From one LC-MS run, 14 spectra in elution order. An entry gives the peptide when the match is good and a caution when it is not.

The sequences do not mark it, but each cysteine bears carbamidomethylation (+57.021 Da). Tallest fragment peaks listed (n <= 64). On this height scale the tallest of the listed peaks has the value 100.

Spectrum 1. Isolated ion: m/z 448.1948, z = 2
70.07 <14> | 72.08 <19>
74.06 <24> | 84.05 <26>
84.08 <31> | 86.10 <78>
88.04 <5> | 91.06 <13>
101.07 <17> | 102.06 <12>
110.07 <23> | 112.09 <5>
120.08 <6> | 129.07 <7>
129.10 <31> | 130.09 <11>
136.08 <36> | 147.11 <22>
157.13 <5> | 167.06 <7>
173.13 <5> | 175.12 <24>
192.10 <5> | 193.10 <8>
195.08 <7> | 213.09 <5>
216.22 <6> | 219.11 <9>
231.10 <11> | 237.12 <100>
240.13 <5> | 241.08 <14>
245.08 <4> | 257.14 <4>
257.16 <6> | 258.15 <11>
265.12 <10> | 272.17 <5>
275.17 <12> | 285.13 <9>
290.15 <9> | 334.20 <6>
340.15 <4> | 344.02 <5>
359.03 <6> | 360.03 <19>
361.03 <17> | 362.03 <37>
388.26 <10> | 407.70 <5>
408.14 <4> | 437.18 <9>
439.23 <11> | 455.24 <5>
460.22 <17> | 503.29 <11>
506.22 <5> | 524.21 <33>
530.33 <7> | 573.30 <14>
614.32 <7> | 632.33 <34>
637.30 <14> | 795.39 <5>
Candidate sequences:
1. EELSM[Oxidation]DR (prob. 0.99)
Mods: oxidation on M5
Share of listed intensity explained: 29%
Protein match: Fructan beta-(2,6)-fructosidase (sacC, D8DUL1)
Fragment annotation: immonium E-H2O = 84.05; immonium L/I = 86.10; immonium D = 88.04; a1 = 102.06; immonium R-NH3 = 112.09; y1 = 175.12; a2 = 231.10; b2-H2O = 241.08; y2 = 290.15; y3 = 437.18; y4-CH4SO = 460.22; y4 = 524.21; y5-CH4SO = 573.30; y5 = 637.30
Likely also present: TYEDIQK, charge 2, m/z 448.72; its peaks: y1 = 147.11; b2 = 265.12; y2 = 275.17; y3 = 388.26; y4 = 503.29; y5 = 632.33; y6 = 795.39

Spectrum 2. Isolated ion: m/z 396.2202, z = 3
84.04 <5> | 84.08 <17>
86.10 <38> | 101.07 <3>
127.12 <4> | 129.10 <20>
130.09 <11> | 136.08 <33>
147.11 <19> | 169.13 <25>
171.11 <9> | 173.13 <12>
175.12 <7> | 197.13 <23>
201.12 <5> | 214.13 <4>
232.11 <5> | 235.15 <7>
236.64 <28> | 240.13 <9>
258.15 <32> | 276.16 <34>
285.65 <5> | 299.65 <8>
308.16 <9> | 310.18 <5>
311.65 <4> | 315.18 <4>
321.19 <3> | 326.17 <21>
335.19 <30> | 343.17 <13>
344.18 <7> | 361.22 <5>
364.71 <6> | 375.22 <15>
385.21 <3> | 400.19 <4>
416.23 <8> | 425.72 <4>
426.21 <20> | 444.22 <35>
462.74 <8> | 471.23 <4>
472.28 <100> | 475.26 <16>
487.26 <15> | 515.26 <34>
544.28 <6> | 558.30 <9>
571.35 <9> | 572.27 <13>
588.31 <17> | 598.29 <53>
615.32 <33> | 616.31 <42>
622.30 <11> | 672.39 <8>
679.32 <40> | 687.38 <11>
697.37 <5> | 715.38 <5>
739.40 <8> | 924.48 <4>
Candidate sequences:
1. RGETATVPVEK (prob. 0.99)
Mods: none
Share of listed intensity explained: 64%
Protein match: Alpha-2-macroglobulin family N-region (PBR_0909, D8DVA9)
Fragment annotation: immonium E-H2O = 84.04; immonium K-NH3 = 84.08; y1-H2O = 129.10; y1-NH3 = 130.09; y1 = 147.11; VP-CO internal = 169.13; TV-CO internal = 173.13; VP internal = 197.13; TV internal = 201.12; b2 = 214.13; y4^2 = 236.64; y2-H2O = 258.15; y2 = 276.16; b6-H2O^2 = 299.65; a3 = 315.18; PVE internal = 326.17; b3 = 343.17; y3 = 375.22; a4 = 416.23; b4-H2O = 426.21; b4 = 444.22; y4 = 472.28; y9^2 = 487.26; b5 = 515.26; a6 = 588.31; b6-H2O = 598.29; b6 = 616.31; y6 = 672.39; a7 = 687.38; b7-H2O = 697.37; b7 = 715.38
Likely also present: LGM[Oxidation]NSVR, charge 2, m/z 396.70; its peaks: b2 = 171.11; y1 = 175.12; y3 = 361.22; y4 = 475.26; y5 = 622.30; y6 = 679.32

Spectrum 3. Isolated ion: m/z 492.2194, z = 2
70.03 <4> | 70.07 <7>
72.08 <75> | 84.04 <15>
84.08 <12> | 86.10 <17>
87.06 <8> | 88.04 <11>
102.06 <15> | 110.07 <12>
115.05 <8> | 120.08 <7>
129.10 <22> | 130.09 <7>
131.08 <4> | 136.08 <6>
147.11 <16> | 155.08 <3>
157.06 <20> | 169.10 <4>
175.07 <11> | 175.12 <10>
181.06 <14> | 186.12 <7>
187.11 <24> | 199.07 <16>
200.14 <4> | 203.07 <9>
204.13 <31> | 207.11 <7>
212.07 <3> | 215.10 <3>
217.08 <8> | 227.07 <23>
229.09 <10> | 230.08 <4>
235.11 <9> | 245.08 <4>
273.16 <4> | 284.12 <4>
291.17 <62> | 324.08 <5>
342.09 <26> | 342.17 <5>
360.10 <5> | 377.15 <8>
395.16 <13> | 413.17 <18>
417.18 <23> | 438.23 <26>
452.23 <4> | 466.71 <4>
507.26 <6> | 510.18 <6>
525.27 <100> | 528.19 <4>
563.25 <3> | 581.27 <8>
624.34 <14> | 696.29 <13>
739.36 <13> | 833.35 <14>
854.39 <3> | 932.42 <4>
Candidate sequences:
1. EDDVSFSGK (prob. 0.99)
Mods: none
Share of listed intensity explained: 65%
Protein match: TonB-dependent outer membrane receptor (PBR_2400, D8DUK7)
Fragment annotation: immonium V = 72.08; immonium E-H2O = 84.04; immonium K-NH3 = 84.08; immonium D = 88.04; a1 = 102.06; immonium F = 120.08; y1-H2O = 129.10; y1-NH3 = 130.09; y1 = 147.11; y2-H2O = 186.12; y2-NH3 = 187.11; y2 = 204.13; SF-CO internal = 207.11; DV internal = 215.10; a2 = 217.08; b2-H2O = 227.07; SF internal = 235.11; b2 = 245.08; y3-H2O = 273.16; y3 = 291.17; b3-H2O = 342.09; b3 = 360.10; y4 = 438.23; y5-H2O = 507.26; y5 = 525.27; b5-H2O = 528.19; y6 = 624.34; y7 = 739.36; y8 = 854.39
Likely also present: SDNNLVHDENYR, charge 3, m/z 492.55; its peaks: y1 = 175.12; b2 = 203.07; y3 = 452.23; y4 = 581.27; y5 = 696.29; y6 = 833.35; y7 = 932.42

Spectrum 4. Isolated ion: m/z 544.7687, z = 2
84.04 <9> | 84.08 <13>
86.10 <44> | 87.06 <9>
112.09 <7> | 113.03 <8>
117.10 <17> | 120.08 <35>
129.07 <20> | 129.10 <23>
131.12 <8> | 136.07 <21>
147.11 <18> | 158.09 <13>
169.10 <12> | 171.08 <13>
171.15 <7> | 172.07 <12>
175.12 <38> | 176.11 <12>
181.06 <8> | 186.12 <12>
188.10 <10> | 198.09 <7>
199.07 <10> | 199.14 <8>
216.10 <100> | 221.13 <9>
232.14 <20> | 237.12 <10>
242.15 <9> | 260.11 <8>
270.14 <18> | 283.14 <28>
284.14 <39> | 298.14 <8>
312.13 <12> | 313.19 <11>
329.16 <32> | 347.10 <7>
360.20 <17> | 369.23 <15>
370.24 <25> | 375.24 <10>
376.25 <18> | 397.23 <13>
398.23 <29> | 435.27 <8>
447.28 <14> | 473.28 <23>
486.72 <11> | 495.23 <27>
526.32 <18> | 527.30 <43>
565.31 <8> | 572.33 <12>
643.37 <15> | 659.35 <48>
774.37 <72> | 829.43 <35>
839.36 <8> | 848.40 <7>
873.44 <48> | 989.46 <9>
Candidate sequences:
1. VCGEAHFLR (prob. 0.99)
Mods: only the fixed ones
Share of listed intensity explained: 22%
Protein match: RagB/SusD domain protein (PBR_0102, D8E0Q2)
Fragment annotation: immonium E-H2O = 84.04; immonium L/I = 86.10; immonium R-NH3 = 112.09; immonium F = 120.08; y1-NH3 = 158.09; y1 = 175.12; b2 = 260.11; CGE internal = 347.10; y3 = 435.27; y8-NH3^2 = 486.72; y8^2 = 495.23; y4 = 572.33; y5 = 643.37; y7 = 829.43; y8 = 989.46

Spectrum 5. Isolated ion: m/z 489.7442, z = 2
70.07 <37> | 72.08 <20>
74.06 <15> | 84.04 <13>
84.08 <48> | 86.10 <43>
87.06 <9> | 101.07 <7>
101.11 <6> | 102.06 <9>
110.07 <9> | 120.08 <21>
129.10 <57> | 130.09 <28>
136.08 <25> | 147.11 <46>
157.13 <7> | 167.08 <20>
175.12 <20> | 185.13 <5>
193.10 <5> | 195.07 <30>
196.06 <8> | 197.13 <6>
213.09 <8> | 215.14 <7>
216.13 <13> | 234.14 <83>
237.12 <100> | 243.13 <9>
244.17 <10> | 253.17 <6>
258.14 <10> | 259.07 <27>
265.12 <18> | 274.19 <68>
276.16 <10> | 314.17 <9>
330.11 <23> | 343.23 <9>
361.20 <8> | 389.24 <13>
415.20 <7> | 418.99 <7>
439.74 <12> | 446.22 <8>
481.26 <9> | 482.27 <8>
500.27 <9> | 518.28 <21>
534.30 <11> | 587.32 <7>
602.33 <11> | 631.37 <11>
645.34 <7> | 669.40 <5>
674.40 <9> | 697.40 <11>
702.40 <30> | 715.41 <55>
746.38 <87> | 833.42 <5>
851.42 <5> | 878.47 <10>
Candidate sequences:
1. EM[Oxidation]AIELEK (prob. 0.99)
Mods: oxidation on M2
Share of listed intensity explained: 33%
Protein match: Orotidine 5'-phosphate decarboxylase (pyrF, D8DWV0)
Fragment annotation: immonium E-H2O = 84.04; immonium K-NH3 = 84.08; immonium L/I = 86.10; immonium K = 101.11; a1 = 102.06; y1-H2O = 129.10; y1-NH3 = 130.09; y1 = 147.11; b2-CH4SO = 213.09; y2-H2O = 258.14; b2-H2O = 259.07; y2 = 276.16; AIE internal = 314.17; b3-H2O = 330.11; y3 = 389.24; y4-H2O = 500.27; y4 = 518.28; y5 = 631.37; y6 = 702.40

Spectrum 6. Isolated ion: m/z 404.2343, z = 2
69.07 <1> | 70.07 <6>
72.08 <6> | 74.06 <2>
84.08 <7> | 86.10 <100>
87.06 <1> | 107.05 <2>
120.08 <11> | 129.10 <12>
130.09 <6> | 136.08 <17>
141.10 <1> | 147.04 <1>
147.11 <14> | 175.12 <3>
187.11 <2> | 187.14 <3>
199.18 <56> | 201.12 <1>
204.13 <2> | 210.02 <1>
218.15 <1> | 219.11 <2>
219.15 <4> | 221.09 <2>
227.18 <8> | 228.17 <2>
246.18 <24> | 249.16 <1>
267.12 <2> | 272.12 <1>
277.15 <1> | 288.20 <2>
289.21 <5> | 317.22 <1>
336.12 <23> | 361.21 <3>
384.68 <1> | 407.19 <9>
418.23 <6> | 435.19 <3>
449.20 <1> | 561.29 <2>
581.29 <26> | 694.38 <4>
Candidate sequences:
1. LIYGDVK (prob. 0.95)
Mods: none
Share of listed intensity explained: 83%
Fragment annotation: immonium V = 72.08; immonium K-NH3 = 84.08; immonium L/I = 86.10; y1-H2O = 129.10; y1-NH3 = 130.09; immonium Y = 136.08; y1 = 147.11; a2 = 199.18; YG internal = 221.09; b2 = 227.18; y2-H2O = 228.17; y2 = 246.18; IY-CO internal = 249.16; GDV internal = 272.12; IY internal = 277.15; YGD internal = 336.12; y3 = 361.21; y4 = 418.23; YGDV internal = 435.19; IYGD internal = 449.20; y5 = 581.29; y6 = 694.38

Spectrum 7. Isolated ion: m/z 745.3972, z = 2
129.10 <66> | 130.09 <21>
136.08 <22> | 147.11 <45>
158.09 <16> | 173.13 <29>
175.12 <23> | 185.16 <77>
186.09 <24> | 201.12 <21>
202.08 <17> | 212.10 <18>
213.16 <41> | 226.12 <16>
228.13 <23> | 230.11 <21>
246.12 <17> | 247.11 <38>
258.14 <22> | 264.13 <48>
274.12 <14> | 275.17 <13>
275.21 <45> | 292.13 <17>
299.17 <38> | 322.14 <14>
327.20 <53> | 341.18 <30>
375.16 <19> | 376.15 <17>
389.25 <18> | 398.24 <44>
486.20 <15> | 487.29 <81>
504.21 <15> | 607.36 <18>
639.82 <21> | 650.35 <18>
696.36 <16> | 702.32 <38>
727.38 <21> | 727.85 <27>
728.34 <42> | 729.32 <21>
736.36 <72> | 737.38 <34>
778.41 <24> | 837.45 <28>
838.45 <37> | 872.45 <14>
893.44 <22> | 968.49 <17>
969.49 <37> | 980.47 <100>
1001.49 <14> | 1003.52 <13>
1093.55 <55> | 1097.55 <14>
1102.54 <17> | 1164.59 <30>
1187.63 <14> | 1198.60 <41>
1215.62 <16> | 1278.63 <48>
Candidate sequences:
1. RGVTDETIETIQK (prob. 0.90)
Mods: none
Share of listed intensity explained: 15%
Protein match: Carbonate dehydratase (PBR_2726, D8DXA3)
Fragment annotation: y1-H2O = 129.10; y1-NH3 = 130.09; y1 = 147.11; y2-NH3 = 258.14; y2 = 275.17; b8 = 872.45; b9 = 1001.49; b10 = 1102.54; a11 = 1187.63; b11-NH3 = 1198.60; b11 = 1215.62

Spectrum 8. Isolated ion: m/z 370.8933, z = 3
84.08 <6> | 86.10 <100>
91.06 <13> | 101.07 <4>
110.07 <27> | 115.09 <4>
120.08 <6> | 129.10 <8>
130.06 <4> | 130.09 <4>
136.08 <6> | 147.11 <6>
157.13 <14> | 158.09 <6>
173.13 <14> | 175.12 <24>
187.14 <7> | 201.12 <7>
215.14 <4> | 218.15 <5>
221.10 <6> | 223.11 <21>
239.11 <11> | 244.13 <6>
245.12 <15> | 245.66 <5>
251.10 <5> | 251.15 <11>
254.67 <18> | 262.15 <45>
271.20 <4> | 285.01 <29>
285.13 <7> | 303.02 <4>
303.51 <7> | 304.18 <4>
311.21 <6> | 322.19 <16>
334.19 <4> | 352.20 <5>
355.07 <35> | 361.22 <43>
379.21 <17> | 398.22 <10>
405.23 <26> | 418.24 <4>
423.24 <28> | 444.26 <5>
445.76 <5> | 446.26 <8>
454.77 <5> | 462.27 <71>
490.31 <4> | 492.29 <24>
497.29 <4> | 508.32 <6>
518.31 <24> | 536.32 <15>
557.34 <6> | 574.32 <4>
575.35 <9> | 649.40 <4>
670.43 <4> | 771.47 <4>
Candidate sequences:
1. ALHTILTVSR (prob. 0.99)
Mods: none
Share of listed intensity explained: 66%
Protein match: TonB-dependent receptor domain protein (PBR_0805, D8E0I0)
Fragment annotation: immonium L/I = 86.10; immonium H = 110.07; a2 = 157.13; y1-NH3 = 158.09; TV-CO internal = 173.13; y1 = 175.12; TI-CO internal = 187.14; TV internal = 201.12; TI internal = 215.14; HT-H2O internal = 221.10; HT internal = 239.11; y2-NH3 = 245.12; LH internal = 251.15; y2 = 262.15; b3-H2O = 304.18; b3 = 322.19; LHT-H2O internal = 334.19; LHT internal = 352.20; y3 = 361.22; b4-H2O = 405.23; b4 = 423.24; y4-H2O = 444.26; y8-H2O^2 = 454.77; y4 = 462.27; a5 = 508.32; b5-H2O = 518.31; b5 = 536.32; y5-H2O = 557.34; y5 = 575.35; b6 = 649.40; y6-H2O = 670.43; y7-H2O = 771.47

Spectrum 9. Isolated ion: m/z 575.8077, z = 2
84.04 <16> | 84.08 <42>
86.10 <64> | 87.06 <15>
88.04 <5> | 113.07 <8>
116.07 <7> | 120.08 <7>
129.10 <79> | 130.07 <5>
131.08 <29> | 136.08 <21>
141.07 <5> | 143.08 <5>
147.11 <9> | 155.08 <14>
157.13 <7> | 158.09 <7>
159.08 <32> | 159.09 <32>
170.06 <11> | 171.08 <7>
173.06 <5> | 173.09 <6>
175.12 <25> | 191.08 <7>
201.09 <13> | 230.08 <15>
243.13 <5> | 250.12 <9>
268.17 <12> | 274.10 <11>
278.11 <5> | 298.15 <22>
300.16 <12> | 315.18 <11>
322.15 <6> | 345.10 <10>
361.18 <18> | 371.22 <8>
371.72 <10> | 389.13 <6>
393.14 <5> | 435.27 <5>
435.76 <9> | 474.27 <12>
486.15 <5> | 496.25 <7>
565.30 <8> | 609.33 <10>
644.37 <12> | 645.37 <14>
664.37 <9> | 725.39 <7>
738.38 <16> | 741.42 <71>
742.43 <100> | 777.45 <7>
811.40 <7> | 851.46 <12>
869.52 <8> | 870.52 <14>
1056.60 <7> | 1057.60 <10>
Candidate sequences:
1. EAVIELSAYR (prob. 0.90)
Mods: none
Share of listed intensity explained: 23%
Fragment annotation: immonium E-H2O = 84.04; immonium L/I = 86.10; immonium Y = 136.08; y1-NH3 = 158.09; a2 = 173.09; y1 = 175.12; b2 = 201.09; b3 = 300.16; y6-NH3^2 = 361.18; y4 = 496.25; y5 = 609.33; y6 = 738.38; y7 = 851.46
Likely also present: TGDDNYWKPGLIGER, charge 3, m/z 574.28; its peaks: b2 = 159.08; b3 = 274.10; b4 = 389.13; y4 = 474.27; y6 = 644.37; y7 = 741.42; y8 = 869.52

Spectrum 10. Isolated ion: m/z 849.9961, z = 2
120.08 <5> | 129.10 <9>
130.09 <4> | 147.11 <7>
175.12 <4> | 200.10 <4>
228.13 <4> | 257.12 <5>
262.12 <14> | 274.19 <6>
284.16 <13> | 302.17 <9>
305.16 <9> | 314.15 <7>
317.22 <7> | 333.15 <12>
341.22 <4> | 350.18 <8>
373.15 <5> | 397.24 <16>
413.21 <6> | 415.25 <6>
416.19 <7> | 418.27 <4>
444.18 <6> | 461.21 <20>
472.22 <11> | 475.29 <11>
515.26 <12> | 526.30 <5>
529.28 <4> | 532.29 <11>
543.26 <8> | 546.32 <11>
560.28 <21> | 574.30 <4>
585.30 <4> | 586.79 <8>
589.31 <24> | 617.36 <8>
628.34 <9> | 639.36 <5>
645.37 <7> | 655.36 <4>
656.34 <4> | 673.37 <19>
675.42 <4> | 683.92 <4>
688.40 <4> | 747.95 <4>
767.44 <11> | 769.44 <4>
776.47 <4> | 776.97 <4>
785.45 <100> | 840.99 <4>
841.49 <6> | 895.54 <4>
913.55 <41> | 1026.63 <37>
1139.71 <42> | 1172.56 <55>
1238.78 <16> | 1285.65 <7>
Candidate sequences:
1. FGGAQVLLKPAAAGTGLK (prob. 0.99)
Mods: none
Share of listed intensity explained: 68%
Protein match: Small ribosomal subunit protein uS5 (rpsE, D8E044)
Fragment annotation: immonium F = 120.08; y1-H2O = 129.10; y1-NH3 = 130.09; y1 = 147.11; AQ internal = 200.10; QV internal = 228.13; GAQ internal = 257.12; b3 = 262.12; a4 = 305.16; GGAQ internal = 314.15; y3 = 317.22; b4 = 333.15; QVL internal = 341.22; y4 = 418.27; b5 = 461.21; y5 = 475.29; a6 = 532.29; b6-NH3 = 543.26; y6 = 546.32; b6 = 560.28; y7 = 617.36; a7 = 645.37; b7-H2O = 655.36; b7-NH3 = 656.34; b7 = 673.37; y14-NH3^2 = 675.42; y14^2 = 683.92; y8 = 688.40; y16^2 = 747.95; y9-H2O = 767.44; y17^2 = 776.47; y17^2+i = 776.97; y9 = 785.45; prec-H2O^2 = 840.99; prec-NH3^2 = 841.49; y10-H2O = 895.54; y10 = 913.55; y11 = 1026.63; y12 = 1139.71; y13 = 1238.78

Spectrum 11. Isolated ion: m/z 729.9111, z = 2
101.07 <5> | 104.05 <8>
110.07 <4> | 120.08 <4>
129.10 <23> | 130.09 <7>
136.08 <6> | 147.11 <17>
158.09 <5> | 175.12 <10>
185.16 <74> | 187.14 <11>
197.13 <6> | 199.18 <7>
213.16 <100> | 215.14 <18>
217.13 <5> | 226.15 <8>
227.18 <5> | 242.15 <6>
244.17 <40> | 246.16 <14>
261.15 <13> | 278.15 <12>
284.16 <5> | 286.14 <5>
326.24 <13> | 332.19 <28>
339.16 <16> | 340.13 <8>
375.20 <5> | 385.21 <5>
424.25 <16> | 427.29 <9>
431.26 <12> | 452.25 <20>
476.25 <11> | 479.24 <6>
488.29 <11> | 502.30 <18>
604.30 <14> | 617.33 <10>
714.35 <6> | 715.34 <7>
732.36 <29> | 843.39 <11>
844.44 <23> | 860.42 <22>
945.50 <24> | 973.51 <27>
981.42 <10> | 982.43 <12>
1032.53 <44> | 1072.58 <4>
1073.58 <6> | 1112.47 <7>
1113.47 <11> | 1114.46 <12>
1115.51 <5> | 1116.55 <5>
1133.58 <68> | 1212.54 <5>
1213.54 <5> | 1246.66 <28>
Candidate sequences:
1. VLITSTLNDAVANK (prob. 0.99)
Mods: none
Share of listed intensity explained: 59%
Protein match: Putative beta-galactosidase (PBR_0902, D8DVA2)
Fragment annotation: y1-H2O = 129.10; y1-NH3 = 130.09; y1 = 147.11; a2 = 185.16; IT-CO internal = 187.14; IT-H2O internal = 197.13; LI-CO internal = 199.18; b2 = 213.16; IT internal = 215.14; LI internal = 227.18; AVA internal = 242.15; y2 = 261.15; DAV internal = 286.14; b3 = 326.24; y3 = 332.19; b4 = 427.29; y4 = 431.26; y5 = 502.30; y6 = 617.33; y7-NH3 = 714.35; y8 = 844.44; y9 = 945.50; y10 = 1032.53; y11-NH3 = 1116.55; y11 = 1133.58; y12 = 1246.66

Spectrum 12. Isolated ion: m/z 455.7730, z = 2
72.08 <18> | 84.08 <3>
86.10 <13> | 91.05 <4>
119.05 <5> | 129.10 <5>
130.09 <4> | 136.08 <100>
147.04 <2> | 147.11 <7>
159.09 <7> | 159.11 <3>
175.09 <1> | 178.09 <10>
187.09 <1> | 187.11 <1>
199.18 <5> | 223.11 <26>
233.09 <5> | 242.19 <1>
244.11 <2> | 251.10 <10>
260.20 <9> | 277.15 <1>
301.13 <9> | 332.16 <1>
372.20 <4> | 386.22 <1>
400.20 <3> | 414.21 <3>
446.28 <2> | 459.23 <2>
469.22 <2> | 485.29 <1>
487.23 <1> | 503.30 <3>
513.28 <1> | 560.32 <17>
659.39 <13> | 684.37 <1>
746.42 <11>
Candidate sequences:
1. LLQYFVK (prob. 0.80)
Fragment annotation: immonium V = 72.08; immonium K-NH3 = 84.08; immonium L/I = 86.10; y1-H2O = 129.10; y1-NH3 = 130.09; immonium Y = 136.08; y1 = 147.11; a2 = 199.18; y5 = 684.37; b6-H2O = 746.42
Likely also present: YSVGGWLK, charge 2, m/z 455.24; its peaks: b2 = 251.10; y2 = 260.20; y3 = 446.28; y4 = 503.30; y5 = 560.32; y6 = 659.39

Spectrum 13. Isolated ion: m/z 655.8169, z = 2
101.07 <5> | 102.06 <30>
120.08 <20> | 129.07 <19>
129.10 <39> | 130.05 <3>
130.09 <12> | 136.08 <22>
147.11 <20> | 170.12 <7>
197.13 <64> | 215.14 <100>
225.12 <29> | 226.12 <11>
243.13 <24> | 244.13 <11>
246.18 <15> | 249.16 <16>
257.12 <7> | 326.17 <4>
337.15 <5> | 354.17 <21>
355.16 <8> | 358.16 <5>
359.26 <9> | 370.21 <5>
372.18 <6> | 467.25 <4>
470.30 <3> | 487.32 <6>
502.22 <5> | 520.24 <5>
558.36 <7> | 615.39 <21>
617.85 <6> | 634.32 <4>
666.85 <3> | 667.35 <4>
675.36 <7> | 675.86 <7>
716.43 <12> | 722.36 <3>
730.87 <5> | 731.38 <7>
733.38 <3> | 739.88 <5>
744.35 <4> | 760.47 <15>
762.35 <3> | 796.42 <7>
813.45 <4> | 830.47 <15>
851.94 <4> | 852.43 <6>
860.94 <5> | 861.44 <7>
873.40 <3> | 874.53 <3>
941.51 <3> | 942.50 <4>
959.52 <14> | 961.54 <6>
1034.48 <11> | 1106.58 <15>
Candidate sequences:
1. YLDDAVDQMIK (prob. 0.90)
Mods: none
Share of listed intensity explained: 17%
Protein match: Glycoside hydrolase, family 28 (PBR_0609, D8DZK3)
Fragment annotation: immonium Q = 101.07; y1-H2O = 129.10; y1-NH3 = 130.09; immonium Y = 136.08; y1 = 147.11; a2 = 249.16; y5 = 634.32; y6 = 733.38; y9 = 1034.48
Likely also present: EIELEDKFENTGAQLVK, charge 3, m/z 655.00; its peaks: b2 = 243.13; y2 = 246.18; y3 = 359.26; b3 = 372.18; y4 = 487.32; y5 = 558.36; y6 = 615.39; y7 = 716.43; y8 = 830.47; y9 = 959.52; y10 = 1106.58

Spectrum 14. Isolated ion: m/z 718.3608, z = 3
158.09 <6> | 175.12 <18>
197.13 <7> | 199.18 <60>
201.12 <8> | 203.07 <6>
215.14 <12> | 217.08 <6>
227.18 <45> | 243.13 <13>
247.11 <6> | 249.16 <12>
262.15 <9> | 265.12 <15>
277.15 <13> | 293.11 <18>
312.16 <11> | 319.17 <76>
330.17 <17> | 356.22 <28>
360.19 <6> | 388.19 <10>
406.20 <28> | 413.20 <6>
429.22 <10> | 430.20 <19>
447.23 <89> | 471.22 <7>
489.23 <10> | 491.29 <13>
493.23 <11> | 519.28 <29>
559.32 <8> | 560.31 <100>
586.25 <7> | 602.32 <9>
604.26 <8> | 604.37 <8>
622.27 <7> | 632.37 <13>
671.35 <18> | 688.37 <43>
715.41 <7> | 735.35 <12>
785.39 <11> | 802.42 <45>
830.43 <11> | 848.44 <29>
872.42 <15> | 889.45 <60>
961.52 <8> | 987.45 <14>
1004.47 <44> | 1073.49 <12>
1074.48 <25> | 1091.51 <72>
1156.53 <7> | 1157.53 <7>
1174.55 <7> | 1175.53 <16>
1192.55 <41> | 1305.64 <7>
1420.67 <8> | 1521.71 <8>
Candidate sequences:
1. ILEYLTDLTSDSNQLQGSR (prob. 0.99)
Mods: none
Share of listed intensity explained: 92%
Protein match: DUF4468 domain-containing protein (PBR_0165, D8DYB2)
Fragment annotation: y1-NH3 = 158.09; y1 = 175.12; LT-H2O internal = 197.13; a2 = 199.18; SD internal = 203.07; LT internal = 215.14; TD internal = 217.08; b2 = 227.18; LE internal = 243.13; YL-CO internal = 249.16; y2 = 262.15; EY-CO internal = 265.12; YL internal = 277.15; EY internal = 293.11; LTD-H2O internal = 312.16; y3 = 319.17; LTD internal = 330.17; b3 = 356.22; LEY-H2O internal = 388.19; LEY internal = 406.20; y4-H2O = 429.22; y4-NH3 = 430.20; y4 = 447.23; a4 = 491.29; YLTD internal = 493.23; b4 = 519.28; y5 = 560.31; a5 = 604.37; b5 = 632.37; y6-NH3 = 671.35; y6 = 688.37; b6-H2O = 715.41; y7-NH3 = 785.39; y7 = 802.42; b7-H2O = 830.43; b7 = 848.44; y8-NH3 = 872.42; y8 = 889.45; b8 = 961.52; y9-NH3 = 987.45; y9 = 1004.47; y10-H2O = 1073.49; y10-NH3 = 1074.48; y10 = 1091.51; y11-H2O = 1174.55; y11-NH3 = 1175.53; y11 = 1192.55; y12 = 1305.64; y13 = 1420.67; y14 = 1521.71

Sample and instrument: Sample: Segatella baroniae B14. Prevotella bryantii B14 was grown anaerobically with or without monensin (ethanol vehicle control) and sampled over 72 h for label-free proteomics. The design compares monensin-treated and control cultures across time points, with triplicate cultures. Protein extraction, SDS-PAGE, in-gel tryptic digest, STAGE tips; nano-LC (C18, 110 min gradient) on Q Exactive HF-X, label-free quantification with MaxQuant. Experimental condition: strain: B14; material: cells; medium: M2-B. The peptides come from proteins digested with trypsin. Fragmentation type: HCD.